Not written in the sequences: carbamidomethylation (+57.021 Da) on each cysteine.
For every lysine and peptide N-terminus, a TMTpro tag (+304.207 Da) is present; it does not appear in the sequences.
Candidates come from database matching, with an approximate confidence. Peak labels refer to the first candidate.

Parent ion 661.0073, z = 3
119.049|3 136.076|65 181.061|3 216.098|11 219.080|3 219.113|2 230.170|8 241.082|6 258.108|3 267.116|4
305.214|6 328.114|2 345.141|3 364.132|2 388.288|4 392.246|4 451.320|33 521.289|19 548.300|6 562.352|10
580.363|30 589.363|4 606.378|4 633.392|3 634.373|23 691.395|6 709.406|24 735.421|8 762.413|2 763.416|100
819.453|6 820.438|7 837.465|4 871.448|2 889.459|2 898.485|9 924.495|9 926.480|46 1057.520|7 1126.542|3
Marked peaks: Imm-Y 136.076; int(SQ) 216.098; int(MS) 219.080; int(QE) 258.108; cleaved tag 305.214; int(SQE) 345.141; b1 392.246; y1 451.320; b2 521.289; y2-H2O 562.352; y2 580.363; a3 606.378; b3 634.373; y3-H2O 691.395; y3 709.406; a4 735.421; b4 763.416; y4-H2O 819.453; y4-NH3 820.438; y4 837.465; a5 898.485; y5 924.495; b5 926.480; b6 1057.520; b7-H2O 1126.542
Assignment: SELEYMSQEEK (99%)
Modifications: only the fixed ones | Elemental formula: C73[13C]14H139N15[15N]4O30S | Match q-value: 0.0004

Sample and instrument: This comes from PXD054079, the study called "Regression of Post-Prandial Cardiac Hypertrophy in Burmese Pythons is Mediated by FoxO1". The sample derives from Python bivittatus. Sample conditions: material: heart ventricle tissue; mixed: pooled feeding timepoints (TMT multiplex). The protease used was trypsin. Tandem mass spectra were obtained on Q Exactive HF-X. Fragment peaks have been charge-reduced to 1+ wherever their charge could be determined.